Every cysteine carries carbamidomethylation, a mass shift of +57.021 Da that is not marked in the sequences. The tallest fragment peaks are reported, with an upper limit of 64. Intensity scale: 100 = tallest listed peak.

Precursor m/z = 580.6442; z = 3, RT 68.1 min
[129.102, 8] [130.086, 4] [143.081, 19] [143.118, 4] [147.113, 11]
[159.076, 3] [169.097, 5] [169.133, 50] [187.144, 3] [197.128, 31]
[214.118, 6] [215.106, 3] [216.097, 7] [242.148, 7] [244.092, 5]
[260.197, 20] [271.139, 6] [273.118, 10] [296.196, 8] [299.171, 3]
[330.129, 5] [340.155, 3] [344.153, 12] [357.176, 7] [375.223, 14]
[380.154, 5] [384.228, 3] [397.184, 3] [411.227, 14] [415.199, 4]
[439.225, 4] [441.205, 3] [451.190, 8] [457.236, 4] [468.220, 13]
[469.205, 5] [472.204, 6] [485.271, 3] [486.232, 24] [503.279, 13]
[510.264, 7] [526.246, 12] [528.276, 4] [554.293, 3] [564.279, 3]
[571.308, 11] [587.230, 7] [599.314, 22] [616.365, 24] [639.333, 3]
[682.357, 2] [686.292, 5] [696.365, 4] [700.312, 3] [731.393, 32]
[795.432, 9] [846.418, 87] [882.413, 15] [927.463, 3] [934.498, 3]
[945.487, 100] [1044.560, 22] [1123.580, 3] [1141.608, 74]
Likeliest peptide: AAASQGIPVVDDLQDLK (high, 99%)
Elemental formula: C75H126N20O27
Calculated mass: 1738.9101 Da
Error: +0.4 ppm
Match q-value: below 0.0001
Protein: Glucose-methanol-choline oxidoreductase N-terminal domain-containing protein (SMACR_06860, A0A8S8Z9Q7)
Protein's organism: Sordaria macrospora
Order not fixed by the main ion series: S4-G6
Peak assignments: {"129.102": "y1-H2O", "130.086": "y1-NH3", "143.081": "b2", "147.113": "y1", "159.076": "int AS", "169.133": "int PV-CO", "197.128": "int PV", "214.118": "b3", "216.097": "int SQ", "242.148": "int LQ", "244.092": "int QD", "260.197": "y2", "273.118": "int SQG", "296.196": "int PVV", "299.171": "int QGI", "330.129": "int VDD", "344.153": "int ASQG", "357.176": "int DLQ", "375.223": "y3", "415.199": "y7-NH3^2+", "468.220": "b6-H2O", "469.205": "b6-NH3", "472.204": "int DDLQ", "485.271": "y4-H2O", "486.232": "b6", "503.279": "y4", "526.246": "int PVVDD", "571.308": "y10^2+", "599.314": "b7", "616.365": "y5", "639.333": "int PVVDDL", "696.365": "b8", "731.393": "y6", "795.432": "b9", "846.418": "y7", "945.487": "y8", "1044.560": "y9", "1141.608": "y10"}

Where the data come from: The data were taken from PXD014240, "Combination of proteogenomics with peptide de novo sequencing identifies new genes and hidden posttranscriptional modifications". Sample origin: Sordaria macrospora. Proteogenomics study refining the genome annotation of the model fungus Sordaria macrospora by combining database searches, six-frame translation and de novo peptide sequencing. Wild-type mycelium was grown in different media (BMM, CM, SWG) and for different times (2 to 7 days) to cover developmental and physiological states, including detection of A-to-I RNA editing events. The sample: strain: R19027 (wild type); genotype: wild type; genome: PRJNA391581; material: mycelium; time: 7 days; medium: BMM liquid medium; method: trypsin digestion, pH 8. The peptides result from digestion with trypsin.